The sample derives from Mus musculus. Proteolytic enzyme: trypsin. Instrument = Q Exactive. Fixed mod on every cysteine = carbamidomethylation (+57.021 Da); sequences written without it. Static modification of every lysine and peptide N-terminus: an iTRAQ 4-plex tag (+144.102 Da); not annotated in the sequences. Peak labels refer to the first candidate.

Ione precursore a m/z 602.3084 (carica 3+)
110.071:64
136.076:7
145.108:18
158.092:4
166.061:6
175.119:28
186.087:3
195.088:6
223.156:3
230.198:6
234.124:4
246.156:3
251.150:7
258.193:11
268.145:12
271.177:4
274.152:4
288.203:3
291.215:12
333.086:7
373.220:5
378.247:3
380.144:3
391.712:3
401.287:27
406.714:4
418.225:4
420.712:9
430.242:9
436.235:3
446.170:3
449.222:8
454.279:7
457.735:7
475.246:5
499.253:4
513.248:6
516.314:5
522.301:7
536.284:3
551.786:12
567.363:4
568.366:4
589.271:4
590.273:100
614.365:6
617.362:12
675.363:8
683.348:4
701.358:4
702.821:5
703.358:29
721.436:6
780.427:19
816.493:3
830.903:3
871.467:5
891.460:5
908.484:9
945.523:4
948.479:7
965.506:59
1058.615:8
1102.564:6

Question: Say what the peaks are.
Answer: 175.119 is y1; 288.203 is y2; 401.287 is y3; 516.314 is y4; 617.362 is y5; 780.427 is y6; 908.484 is y7; 965.506 is y8; 1102.564 is y9; 551.786 is y9^2; 258.193 is b1; 418.225 is b2; 475.246 is b3; 590.273 is b4; 703.358 is b5; 420.712 is b6^2; 449.222 is b7^2; 513.248 is b8^2; 702.821 is b11^2; 158.092 is y1-17; 271.177 is y2-17; 891.460 is y7-17; 948.479 is y8-17; 230.198 is a1; 675.363 is a5; 186.087 is int(GQ); 195.088 is int(HG); 223.156 is int(IH-28); 251.150 is int(IH); 333.086 is int(CGD); 380.144 is int(YTD); 446.170 is int(CGDI); 110.071 is H immonium; 136.076 is Y immonium; 145.108 is intact tag

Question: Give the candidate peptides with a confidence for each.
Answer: {"ICGDIHGQYTDLLR": "99%"}

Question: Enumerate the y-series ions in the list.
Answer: y1, y2, y3, y4, y5, y6, y7, y8 and y9.

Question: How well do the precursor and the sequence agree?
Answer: Calculation gives m/z 602.3093, hence an error of -1.4 ppm.

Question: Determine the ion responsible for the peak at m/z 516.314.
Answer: Assignment for m/z 516.314: y4, i.e. the last 4 residues (DLLR), charge 1+.

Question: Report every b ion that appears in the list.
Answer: b1, b2, b3, b4, b5, b6, b7, b8 and b11.